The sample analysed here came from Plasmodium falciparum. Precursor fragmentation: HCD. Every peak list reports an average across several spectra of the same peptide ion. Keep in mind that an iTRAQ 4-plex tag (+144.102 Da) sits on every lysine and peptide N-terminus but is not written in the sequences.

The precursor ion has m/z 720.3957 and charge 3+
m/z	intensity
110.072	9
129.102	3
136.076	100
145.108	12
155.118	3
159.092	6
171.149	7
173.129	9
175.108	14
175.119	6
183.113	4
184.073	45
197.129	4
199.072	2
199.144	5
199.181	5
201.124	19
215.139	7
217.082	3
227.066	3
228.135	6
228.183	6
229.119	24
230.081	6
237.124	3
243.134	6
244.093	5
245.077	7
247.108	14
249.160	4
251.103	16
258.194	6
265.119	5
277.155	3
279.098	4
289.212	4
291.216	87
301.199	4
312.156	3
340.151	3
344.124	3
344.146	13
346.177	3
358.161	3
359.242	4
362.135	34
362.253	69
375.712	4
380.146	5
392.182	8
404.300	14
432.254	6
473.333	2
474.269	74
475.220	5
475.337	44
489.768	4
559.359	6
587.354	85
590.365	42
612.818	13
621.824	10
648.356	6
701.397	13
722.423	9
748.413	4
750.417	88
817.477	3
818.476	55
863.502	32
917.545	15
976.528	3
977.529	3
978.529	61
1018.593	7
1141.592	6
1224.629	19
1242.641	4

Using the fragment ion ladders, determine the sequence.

The precursor ion at m/z 720.3957 carries charge 3+, so its neutral mass is 2158.165 Da.

Starting from water plus a proton (19.018), the y series reads from the C-terminus:
y1 291.216: +272.198 = K(+144.10)
y2 362.253: +71.037 = A
y3 475.337: +113.084 = L/I
y4 590.365: +115.028 = D
y6 818.476: +228.111 = a gap, perhaps D + L/I, or E + V, or M + P
y7 917.545: +99.069 = V
y8 1018.593: +101.048 = T
MH+ minus the last y ion: 1140.58 = a stretch of undetermined residues

From a start of one proton (1.007), the b ions read from the N-terminal end:
b1 258.194: +257.187 = L/I with the terminal +144.10
b2 359.242: +101.048 = T
b3 474.269: +115.027 = D
b4 587.354: +113.085 = L/I
b5 750.417: +163.063 = Y
b6 863.502: +113.085 = L/I
b7 978.529: +115.027 = D
b8 1141.592: +163.063 = Y
b9 1242.641: +101.049 = T

These singly charged ions give only part of the sequence: LTDLYLDYTV[gap 228.111]DLAK. Read L as L or I.

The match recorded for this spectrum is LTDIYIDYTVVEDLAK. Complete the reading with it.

228.111 Da is VE, whose residues add up to 228.111.
Peptide mass: 2158.165 Da (calculated).

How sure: 99%
Marked peaks: Y immonium = 136.076, b5 = 750.417, y1 = 291.216, b4 = 587.354, b3 = 474.269, y2 = 362.253, b7 = 978.529, y6 = 818.476, y3 = 475.337, y4 = 590.365, int(DYT-H2O) = 362.135, b6 = 863.502, int(DI) = 229.119, int(TV) = 201.124, b9-H2O = 1224.629, int(DY-CO) = 251.103, y7 = 917.545, int(YT-H2O) = 247.108, y5-H2O = 701.397, int(VED) = 344.146, tag ion = 145.108, a5 = 722.423, int(TV-CO) = 173.129, int(DIY) = 392.182, y8 = 1018.593, int(ED) = 245.077, int(VV-CO) = 171.149, b1 = 258.194, b8 = 1141.592, a4 = 559.359, int(DYT) = 380.146, int(VV) = 199.144, int(YT) = 265.119, int(IY-CO) = 249.160, int(DY) = 279.098, int(TV-H2O) = 183.113, b9 = 1242.641, b2 = 359.242, int(TD) = 217.082, int(EDL) = 358.161, int(YT-CO) = 237.124, int(IY) = 277.155, int(ED-H2O) = 227.066, int(EDL-H2O) = 340.151, int(TD-H2O) = 199.072